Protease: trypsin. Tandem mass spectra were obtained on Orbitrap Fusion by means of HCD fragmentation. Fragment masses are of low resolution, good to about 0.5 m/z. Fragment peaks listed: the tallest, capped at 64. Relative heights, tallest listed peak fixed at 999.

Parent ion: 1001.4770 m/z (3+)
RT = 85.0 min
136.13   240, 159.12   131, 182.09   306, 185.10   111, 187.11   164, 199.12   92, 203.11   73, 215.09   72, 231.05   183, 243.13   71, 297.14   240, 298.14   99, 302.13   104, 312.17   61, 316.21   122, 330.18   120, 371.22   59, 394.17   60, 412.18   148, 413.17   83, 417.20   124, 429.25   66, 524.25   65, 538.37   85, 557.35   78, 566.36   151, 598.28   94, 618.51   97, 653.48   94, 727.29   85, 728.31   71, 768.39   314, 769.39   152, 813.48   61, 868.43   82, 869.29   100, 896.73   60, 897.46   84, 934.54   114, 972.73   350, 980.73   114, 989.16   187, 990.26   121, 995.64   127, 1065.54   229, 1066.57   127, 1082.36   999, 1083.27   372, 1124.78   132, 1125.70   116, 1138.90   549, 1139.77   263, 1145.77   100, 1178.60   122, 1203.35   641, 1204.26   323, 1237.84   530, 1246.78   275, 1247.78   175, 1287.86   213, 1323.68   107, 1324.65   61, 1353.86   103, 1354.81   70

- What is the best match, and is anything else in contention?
  ALMLHSDPSILGYSLHGPSGEIESVDDY
Assignment confidence: near certain

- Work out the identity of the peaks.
  y1 (182.09), y2 (297.14), y3 (412.18), y5 (598.28), y6 (727.29), y24^2+ (1287.86), b2 (185.10), b3 (316.21), b4 (429.25), b4^2+ (215.09), b5 (566.36), b6 (653.48), b7 (768.39), b10 (1065.54), b11 (1178.60), b12^2+ (618.51), b16^2+ (868.43), b19^2+ (989.16), b21^2+ (1082.36), b22^2+ (1138.90), b23^2+ (1203.35), b24^2+ (1246.78), b26^2+ (1353.86), y3-H2O (394.17), b24-H2O^2+ (1237.84), a5 (538.37), precursor-H2O^3+ (995.64), Y immonium (136.13), b7 isotope (769.39), b10 isotope (1066.57)

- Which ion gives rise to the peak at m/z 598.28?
  The peak at m/z 598.28 belongs to y5, i.e. the last 5 residues (SVDDY), charge 1+.

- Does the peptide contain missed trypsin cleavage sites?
  Count: 0.